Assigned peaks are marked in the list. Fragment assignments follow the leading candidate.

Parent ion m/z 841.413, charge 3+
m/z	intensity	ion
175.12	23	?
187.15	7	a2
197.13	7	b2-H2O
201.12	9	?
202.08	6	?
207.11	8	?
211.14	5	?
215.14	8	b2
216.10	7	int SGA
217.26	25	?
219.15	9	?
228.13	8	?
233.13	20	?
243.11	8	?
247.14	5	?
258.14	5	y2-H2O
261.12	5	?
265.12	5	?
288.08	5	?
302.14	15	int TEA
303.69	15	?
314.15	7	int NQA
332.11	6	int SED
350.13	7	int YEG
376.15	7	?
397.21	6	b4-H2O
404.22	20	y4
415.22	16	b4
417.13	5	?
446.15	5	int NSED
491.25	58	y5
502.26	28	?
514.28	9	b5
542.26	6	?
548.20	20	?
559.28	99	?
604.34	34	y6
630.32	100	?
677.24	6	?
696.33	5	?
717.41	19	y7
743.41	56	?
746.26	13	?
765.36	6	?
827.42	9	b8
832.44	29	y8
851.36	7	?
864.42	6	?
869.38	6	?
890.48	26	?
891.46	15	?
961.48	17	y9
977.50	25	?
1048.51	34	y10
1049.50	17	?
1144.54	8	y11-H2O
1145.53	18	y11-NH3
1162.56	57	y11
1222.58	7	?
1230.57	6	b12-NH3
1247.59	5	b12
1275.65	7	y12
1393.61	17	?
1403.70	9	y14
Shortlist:
#1 LTEAVNQAYEGAINSEDIISGAEK (prob. 0.99)
PTMs: none; Elemental formula: C107H172N28O42; Monoisotopic mass: 2521.2184 Da; Share of listed intensity explained: 41%; Bonds covered: 14 of 23; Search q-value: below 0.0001; Protein match: Replicative DNA helicase (dnaB, A0AAX1K1S2); Residues: 122-145; Organism: Streptococcus mutans; Measured neutral mass: 2521.217 Da; Order not shown by the fragments: L1-T2, E3-A4, N6-A8, Y9-E10, G11-A12, G21-K24
Probably mixed in: FVQDNYTPYDGDESFLAGPTER [z=3] - 175.12 [y1], 247.14 [b2], 502.26 [y4], 559.28 [y5], 630.32 [y6], 743.41 [y7], 977.50 [y9]

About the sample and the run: organism=Streptococcus mutans serotype C. Conditions of this sample: material: cytoplasmic membrane; medium: Terleckyj defined medium; genotype: wild type. Digestion was done with trypsin. Spectra were acquired on Q Exactive HF.